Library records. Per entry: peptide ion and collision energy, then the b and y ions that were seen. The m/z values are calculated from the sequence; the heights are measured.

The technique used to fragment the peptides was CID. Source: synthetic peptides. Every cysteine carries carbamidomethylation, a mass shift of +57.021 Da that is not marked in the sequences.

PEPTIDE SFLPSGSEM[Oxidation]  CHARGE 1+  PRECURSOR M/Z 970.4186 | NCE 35
x 295.0958 rel 1 ion y2
x 348.1918 rel 1 ion b3
x 382.1279 rel 1 ion y3
x 439.1493 rel 2 ion y4
x 445.2445 rel 1 ion b4
x 526.1813 rel 1 ion y5
x 532.2766 rel 1 ion b5
x 589.2980 rel 2 ion b6
x 623.2341 rel 100 ion y6
x 676.3301 rel 3 ion b7
x 736.3182 rel 24 ion y7
x 805.3727 rel 9 ion b8
x 883.3866 rel 1 ion y8

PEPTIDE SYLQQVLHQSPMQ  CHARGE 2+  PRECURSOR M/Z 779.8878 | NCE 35
x 251.1026 rel 1 ion b2
x 278.1169 rel 3 ion y2
x 364.1632 rel 2 ion y6++
x 364.1867 rel 2 ion b3
x 375.1697 rel 44 ion y3
x 420.7053 rel 1 ion y7++
x 462.2017 rel 6 ion y4
x 470.2395 rel 4 ion y8++
x 485.2613 rel 1 ion b8++
x 492.2453 rel 2 ion b4
x 534.2687 rel 1 ion y9++
x 549.2905 rel 1 ion b9++
x 590.2603 rel 4 ion y5
x 592.8066 rel 3 ion b10++
x 598.2980 rel 4 ion y10++
x 620.3038 rel 3 ion b5
x 641.3329 rel 6 ion b11++
x 654.8401 rel 9 ion y11++
x 706.8532 rel 33 ion b12++
x 719.3723 rel 9 ion b6
x 727.3192 rel 20 ion y6
x 736.3718 rel 2 ion y12++
x 832.4564 rel 9 ion b7
x 840.4033 rel 14 ion y7
x 939.4717 rel 8 ion y8
x 969.5153 rel 7 ion b8
x 1067.5303 rel 7 ion y9
x 1097.5739 rel 9 ion b9
x 1184.6058 rel 100 ion b10
x 1195.5889 rel 2 ion y10
x 1281.6586 rel 1 ion b11
x 1308.6729 rel 1 ion y11
x 1412.6991 rel 24 ion b12

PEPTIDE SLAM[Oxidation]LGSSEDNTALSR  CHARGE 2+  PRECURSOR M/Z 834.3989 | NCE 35
x 262.1510 rel 13 ion y2
x 272.1605 rel 6 ion b3
x 375.2350 rel 15 ion y3
x 419.1959 rel 12 ion b4
x 446.2722 rel 15 ion y4
x 453.2198 rel 1 ion y8++
x 496.7358 rel 2 ion y9++
x 532.2800 rel 18 ion b5
x 540.2518 rel 1 ion y10++
x 547.3198 rel 12 ion y5
x 589.3014 rel 12 ion b6
x 625.3046 rel 3 ion y12++
x 661.3628 rel 14 ion y6
x 676.3334 rel 11 ion b7
x 698.8223 rel 31 ion y13++
x 734.3408 rel 52 ion y14++
x 763.3655 rel 6 ion b8
x 776.3897 rel 32 ion y7
x 892.4081 rel 8 ion b9
x 905.4323 rel 30 ion y8
x 992.4644 rel 45 ion y9
x 1007.4350 rel 10 ion b10
x 1079.4963 rel 45 ion y10
x 1121.4779 rel 7 ion b11
x 1136.5178 rel 100 ion y11
x 1222.5256 rel 9 ion b12
x 1249.6019 rel 36 ion y12
x 1293.5627 rel 10 ion b13
x 1396.6373 rel 5 ion y13
x 1406.6467 rel 18 ion b14
x 1467.6744 rel 2 ion y14
x 1493.6788 rel 5 ion b15

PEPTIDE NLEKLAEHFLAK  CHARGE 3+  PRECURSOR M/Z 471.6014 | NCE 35
x 147.1128 rel 2 ion y1
x 166.1206 rel 1 ion y3++
x 218.1499 rel 3 ion y2
x 228.1343 rel 9 ion b2
x 239.6548 rel 1 ion y4++
x 243.1396 rel 1 ion b4++
x 308.1843 rel 10 ion y5++
x 331.2340 rel 4 ion y3
x 335.2001 rel 1 ion b6++
x 357.1768 rel 6 ion b3
x 372.7056 rel 3 ion y6++
x 408.2242 rel 13 ion y7++
x 464.7662 rel 24 ion y8++
x 468.2509 rel 1 ion b8++
x 478.3024 rel 8 ion y4
x 485.2718 rel 1 ion b4
x 528.8137 rel 19 ion y9++
x 541.7851 rel 3 ion b9++
x 593.3350 rel 100 ion y10++
x 598.3271 rel 6 ion b10++
x 598.3559 rel 6 ion b5
x 615.3613 rel 7 ion y5
x 633.8457 rel 20 ion b11++
x 649.8770 rel 23 ion y11++
x 669.3930 rel 2 ion b6
x 744.4039 rel 4 ion y6
x 798.4356 rel 3 ion b7
x 815.4410 rel 3 ion y7
x 928.5251 rel 3 ion y8
x 935.4945 rel 1 ion b8
x 1082.5629 rel 1 ion b9

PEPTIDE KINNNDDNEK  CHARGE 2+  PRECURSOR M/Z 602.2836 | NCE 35
x 276.1554 rel 49 ion y2
x 356.2292 rel 1 ion b3
x 424.6727 rel 1 ion y7++
x 470.2722 rel 1 ion b4
x 505.2253 rel 74 ion y4
x 584.3151 rel 21 ion b5
x 699.3420 rel 100 ion b6
x 734.2952 rel 1 ion y6
x 928.4119 rel 68 ion b8
x 962.3810 rel 1 ion y8
x 1075.4651 rel 1 ion y9

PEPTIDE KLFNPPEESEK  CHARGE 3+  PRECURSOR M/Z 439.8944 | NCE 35
x 147.1128 rel 6 ion y1
x 182.0974 rel 1 ion y3++
x 195.1310 rel 1 ion b3++
x 242.1863 rel 3 ion b2
x 252.1525 rel 1 ion b4++
x 276.1554 rel 1 ion y2
x 300.6788 rel 5 ion b5++
x 311.1400 rel 1 ion y5++
x 349.2052 rel 5 ion b6++
x 359.6663 rel 5 ion y6++
x 363.1874 rel 5 ion y3
x 389.2547 rel 6 ion b3
x 408.1927 rel 100 ion y7++
x 413.7265 rel 14 ion b7++
x 465.2142 rel 5 ion y8++
x 478.2478 rel 2 ion b8++
x 492.2300 rel 12 ion y4
x 503.2976 rel 46 ion b4
x 521.7639 rel 3 ion b9++
x 538.7484 rel 4 ion y9++
x 595.2904 rel 12 ion y10++
x 600.3504 rel 11 ion b5
x 621.2726 rel 21 ion y5
x 697.4032 rel 1 ion b6
x 718.3254 rel 34 ion y6
x 815.3781 rel 2 ion y7
x 826.4457 rel 2 ion b7
x 929.4211 rel 1 ion y8
x 955.4883 rel 1 ion b8
x 1042.5204 rel 1 ion b9

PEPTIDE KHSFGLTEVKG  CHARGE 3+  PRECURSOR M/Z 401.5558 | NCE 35
x 152.1050 rel 1 ion y3++
x 177.1002 rel 1 ion b3++
x 204.1343 rel 11 ion y2
x 250.6344 rel 6 ion b4++
x 266.1612 rel 8 ion b2
x 267.1501 rel 46 ion y5++
x 279.1452 rel 6 ion b5++
x 303.2027 rel 57 ion y3
x 323.6921 rel 10 ion y6++
x 335.6872 rel 66 ion b6++
x 352.2029 rel 3 ion y7++
x 353.1932 rel 20 ion b3
x 386.2110 rel 34 ion b7++
x 425.7371 rel 5 ion y8++
x 432.2453 rel 38 ion y4
x 450.7323 rel 54 ion b8++
x 469.2531 rel 5 ion y9++
x 500.2616 rel 41 ion b4
x 500.2665 rel 41 ion b9++
x 533.2930 rel 100 ion y5
x 537.7825 rel 9 ion y10++
x 557.2831 rel 12 ion b5
x 564.3140 rel 11 ion b10++
x 646.3770 rel 5 ion y6
x 670.3671 rel 25 ion b6
x 703.3985 rel 11 ion y7
x 771.4148 rel 1 ion b7
x 850.4669 rel 1 ion y8
x 900.4574 rel 3 ion b8
x 937.4989 rel 1 ion y9
x 999.5258 rel 1 ion b9

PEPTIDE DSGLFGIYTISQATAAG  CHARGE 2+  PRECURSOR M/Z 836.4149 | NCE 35
x 260.0877 rel 1 ion b3
x 319.1612 rel 1 ion y4
x 373.1718 rel 4 ion b4
x 390.1983 rel 4 ion y5
x 518.2569 rel 5 ion y6
x 520.2402 rel 8 ion b5
x 577.2617 rel 4 ion b6
x 605.2889 rel 81 ion y7
x 690.3457 rel 42 ion b7
x 718.3730 rel 15 ion y8
x 819.4207 rel 28 ion y9
x 853.4091 rel 18 ion b8
x 954.4567 rel 7 ion b9
x 982.4840 rel 36 ion y10
x 1067.5408 rel 100 ion b10
x 1095.5681 rel 4 ion y11
x 1152.5895 rel 7 ion y12
x 1154.5729 rel 5 ion b11
x 1282.6313 rel 6 ion b12
x 1299.6580 rel 5 ion y13
x 1353.6685 rel 7 ion b13
x 1412.7421 rel 2 ion y14
x 1454.7162 rel 5 ion b14
x 1469.7634 rel 1 ion y15
x 1525.7533 rel 2 ion b15

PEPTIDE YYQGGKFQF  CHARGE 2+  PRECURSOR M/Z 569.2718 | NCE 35
x 166.0863 rel 4 ion y1
x 285.1577 rel 1 ion y4++
x 294.1448 rel 3 ion y2
x 327.1339 rel 44 ion b2
x 342.1792 rel 1 ion y6++
x 349.1689 rel 1 ion b6++
x 406.2085 rel 32 ion y7++
x 422.7030 rel 1 ion b7++
x 441.2133 rel 8 ion y3
x 455.1925 rel 35 ion b3
x 486.7323 rel 45 ion b8++
x 487.7402 rel 10 ion y8++
x 512.2140 rel 8 ion b4
x 569.2354 rel 1 ion b5
x 569.3082 rel 1 ion y4
x 626.3297 rel 14 ion y5
x 683.3511 rel 100 ion y6
x 697.3304 rel 9 ion b6
x 811.4097 rel 76 ion y7
x 844.3988 rel 10 ion b7
x 972.4574 rel 29 ion b8
x 974.4730 rel 4 ion y8

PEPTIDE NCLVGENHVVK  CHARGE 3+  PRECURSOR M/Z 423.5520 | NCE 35
x 147.1128 rel 2 ion y1
x 173.1284 rel 1 ion y3++
x 241.6579 rel 1 ion y4++
x 246.1812 rel 2 ion y2
x 275.0808 rel 36 ion b2
x 298.6794 rel 7 ion y5++
x 345.2496 rel 2 ion y3
x 363.2007 rel 2 ion y6++
x 388.1649 rel 14 ion b3
x 391.7114 rel 41 ion y7++
x 441.2456 rel 100 ion y8++
x 462.7032 rel 1 ion b8++
x 482.3085 rel 1 ion y4
x 487.2333 rel 6 ion b4
x 497.7876 rel 98 ion y9++
x 512.2375 rel 2 ion b9++
x 544.2548 rel 1 ion b5
x 561.7717 rel 3 ion b10++
x 577.8030 rel 22 ion y10++
x 596.3515 rel 3 ion y5
x 673.2974 rel 1 ion b6
x 725.3940 rel 1 ion y6
x 782.4155 rel 10 ion y7
x 787.3403 rel 1 ion b7
x 881.4839 rel 1 ion y8
x 994.5680 rel 1 ion y9
x 1023.4677 rel 1 ion b9

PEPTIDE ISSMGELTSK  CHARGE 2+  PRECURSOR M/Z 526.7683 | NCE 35
x 201.1234 rel 19 ion b2
x 234.1448 rel 4 ion y2
x 288.1554 rel 4 ion b3
x 289.1632 rel 1 ion y5++
x 335.1925 rel 7 ion y3
x 383.1942 rel 2 ion y7++
x 419.1959 rel 7 ion b4
x 426.7102 rel 10 ion y8++
x 448.2766 rel 11 ion y4
x 470.2262 rel 4 ion y9++
x 476.2173 rel 3 ion b5
x 577.3192 rel 7 ion y5
x 605.2599 rel 2 ion b6
x 634.3406 rel 45 ion y6
x 718.3440 rel 3 ion b7
x 765.3811 rel 28 ion y7
x 819.3917 rel 2 ion b8
x 852.4131 rel 100 ion y8
x 906.4237 rel 2 ion b9
x 939.4452 rel 40 ion y9